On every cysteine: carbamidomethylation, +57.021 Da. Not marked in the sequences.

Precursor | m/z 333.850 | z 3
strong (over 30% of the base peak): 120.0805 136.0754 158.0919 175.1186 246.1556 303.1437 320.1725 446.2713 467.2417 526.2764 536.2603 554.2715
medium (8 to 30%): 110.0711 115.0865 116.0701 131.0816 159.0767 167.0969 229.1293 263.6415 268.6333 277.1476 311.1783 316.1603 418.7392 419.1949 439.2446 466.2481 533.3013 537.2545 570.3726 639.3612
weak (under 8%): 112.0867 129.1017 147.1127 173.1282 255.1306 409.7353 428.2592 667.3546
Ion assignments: y1 at 175.12 | y2 at 246.16 | y3++ at 167.10 | y4 at 446.27 | y5 at 533.30 | y7++ at 418.74 | b2 at 320.17 | b3 at 467.24 | b4 at 554.27 | b5 at 667.35 | y1-NH3 at 158.09 | y2-NH3 at 229.13 | y3-NH3 at 316.16 | y4-H2O at 428.26 | y7-H2O++ at 409.74 | b2-NH3 at 303.14 | b4-H2O at 536.26 | b4-H2O++ at 268.63 | a3 at 439.24 | a4 at 526.28 | a5 at 639.36 | SA-CO internal at 131.08 | SA internal at 159.08 | imm(R-NH3) at 112.09 | imm(F) at 120.08 | imm(Y) at 136.08
Peptide call: YRFSLSAR (99%)
Modified residues: none
Theoretical neutral mass: 998.5298 Da
Bond coverage: 7 of 7
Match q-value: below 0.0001
Neutral mass: 998.528 Da
Stretches of unproven order: none

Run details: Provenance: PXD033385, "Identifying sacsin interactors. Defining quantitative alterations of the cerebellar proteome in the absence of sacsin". Species in the dataset: Homo sapiens and Mus musculus. Experimental condition: strain: C57BL/6; material: cerebellum; genotype: wild type; extract: whole tissue lysate (8 M urea); method: Orbitrap Exploris 480. Enzymatic digestion was performed using trypsin. Fragmentation: HCD.